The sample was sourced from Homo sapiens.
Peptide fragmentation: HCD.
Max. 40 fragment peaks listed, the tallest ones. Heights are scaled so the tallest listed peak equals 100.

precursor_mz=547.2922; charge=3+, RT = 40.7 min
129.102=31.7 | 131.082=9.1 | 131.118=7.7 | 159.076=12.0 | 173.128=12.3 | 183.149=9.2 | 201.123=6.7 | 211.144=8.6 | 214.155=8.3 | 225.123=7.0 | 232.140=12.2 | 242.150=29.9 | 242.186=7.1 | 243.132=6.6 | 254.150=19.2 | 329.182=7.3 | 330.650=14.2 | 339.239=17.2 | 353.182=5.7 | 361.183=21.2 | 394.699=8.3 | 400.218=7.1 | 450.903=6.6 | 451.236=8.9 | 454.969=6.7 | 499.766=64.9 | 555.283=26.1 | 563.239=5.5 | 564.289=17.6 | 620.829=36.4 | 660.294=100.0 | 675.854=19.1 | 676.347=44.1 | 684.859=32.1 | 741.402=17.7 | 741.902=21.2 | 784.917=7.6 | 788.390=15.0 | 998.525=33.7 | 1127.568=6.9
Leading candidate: ASLQIEPLKPSDEGR (prob. 99%)
PTMs: none; Elemental formula: C70H118N20O25; Backbone bonds with an ion: 12 of 14; Protein match: CXADR-like membrane protein (CLMP, Q9H6B4); Protein positions: 94-108; Organism: Homo sapiens; Order not fixed by the main ion series: S11-D12, G14-R15
Explained peaks:
129.102=31.7 = none | 131.082=9.1 = a2 | 131.118=7.7 = none | 159.076=12.0 = b2 | 173.128=12.3 = internal-SL-CO | 183.149=9.2 = internal-PL-CO | 201.123=6.7 = internal-SL | 211.144=8.6 = internal-PL | 214.155=8.3 = internal-LQ-CO | 225.123=7.0 = internal-IE-H2O | 232.140=12.2 = y2 | 242.150=29.9 = internal-LQ | 242.186=7.1 = internal-LK | 243.132=6.6 = internal-IE | 254.150=19.2 = b3-H2O | 329.182=7.3 = internal-SLQ | 330.650=14.2 = y6++ | 339.239=17.2 = internal-PLK | 353.182=5.7 = none | 361.183=21.2 = y3 | 394.699=8.3 = y7++ | 400.218=7.1 = b4 | 450.903=6.6 = none | 451.236=8.9 = y8++ | 454.969=6.7 = none | 499.766=64.9 = y9++ | 555.283=26.1 = y10-H2O++ | 563.239=5.5 = y5 | 564.289=17.6 = y10++ | 620.829=36.4 = y11++ | 660.294=100.0 = y6 | 675.854=19.1 = y12-H2O++ | 676.347=44.1 = y12-NH3++ | 684.859=32.1 = y12++ | 741.402=17.7 = y13++ | 741.902=21.2 = y13++ M+1 | 784.917=7.6 = y14++ | 788.390=15.0 = y7 | 998.525=33.7 = y9 | 1127.568=6.9 = y10